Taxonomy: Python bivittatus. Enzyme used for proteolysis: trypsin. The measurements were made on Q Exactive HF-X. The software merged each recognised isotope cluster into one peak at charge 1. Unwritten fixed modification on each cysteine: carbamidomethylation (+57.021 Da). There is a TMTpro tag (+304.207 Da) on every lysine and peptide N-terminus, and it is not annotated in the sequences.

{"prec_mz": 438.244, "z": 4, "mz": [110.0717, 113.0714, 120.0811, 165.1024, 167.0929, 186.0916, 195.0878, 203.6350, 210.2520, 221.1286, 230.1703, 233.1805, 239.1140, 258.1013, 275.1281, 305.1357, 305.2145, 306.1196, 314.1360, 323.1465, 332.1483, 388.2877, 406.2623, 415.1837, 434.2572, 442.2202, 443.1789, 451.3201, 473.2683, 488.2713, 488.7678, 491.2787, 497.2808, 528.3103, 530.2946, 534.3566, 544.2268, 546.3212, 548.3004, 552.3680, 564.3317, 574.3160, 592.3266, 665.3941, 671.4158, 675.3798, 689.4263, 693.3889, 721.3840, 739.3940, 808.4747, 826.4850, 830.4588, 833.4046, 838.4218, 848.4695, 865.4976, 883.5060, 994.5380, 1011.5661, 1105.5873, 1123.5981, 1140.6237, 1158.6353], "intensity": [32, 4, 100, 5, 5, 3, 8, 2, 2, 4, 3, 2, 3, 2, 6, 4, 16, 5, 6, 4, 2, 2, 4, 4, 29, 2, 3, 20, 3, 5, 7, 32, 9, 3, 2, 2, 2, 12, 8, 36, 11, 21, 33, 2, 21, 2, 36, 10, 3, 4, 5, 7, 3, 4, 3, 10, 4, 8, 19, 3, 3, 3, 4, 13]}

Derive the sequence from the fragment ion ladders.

The 4+ precursor ion, m/z 438.244, has neutral mass 1748.947 Da.

y ions in order from the C-terminus, measured from water plus a proton (19.018):
y1 451.3201: +432.3023 = K(+304.21)
y2 552.3680: +101.0479 = T
y3 689.4263: +137.0583 = H
y4 826.4850: +137.0587 = H
y5 883.5060: +57.0210 = G
y6 1011.5661: +128.0601 = Q
y7 1158.6353: +147.0692 = F
Beyond the last y ion, up to the whole peptide (MH+): 591.32 = a gap, perhaps T + W, after taking off the terminal +304.21

In the b series, reading runs from the N-terminus and begins at a proton (1.007):
b1 434.2572: +433.2499 = E with the terminal +304.21
b2 491.2787: +57.0215 = G
b3 592.3266: +101.0479 = T
b4 739.3940: +147.0674 = F

Calculated mass 1748.946 Da; matched peptide EGTFQGHHTK.

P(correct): 99%
Peak identities: H immonium 110.07, F immonium 120.08, internal GH-CO 167.09, internal GH 195.09, internal HT 239.11, whole tag 305.21, internal QGH 323.15, internal GHH 332.15, a1 406.26, b1 434.26, y1 451.32, b2-H2O 473.27, b2 491.28, y6-H2O^2 497.28, y2-H2O 534.36, y2 552.37, a3 564.33, b3-H2O 574.32, b3 592.33, y3-H2O 671.42, y3 689.43, b4-H2O 721.38, b4 739.39, y4-H2O 808.47, y4 826.49, y5-H2O 865.50, y5 883.51, y6-NH3 994.54, y6 1011.57, y7-H2O 1140.62, y7 1158.64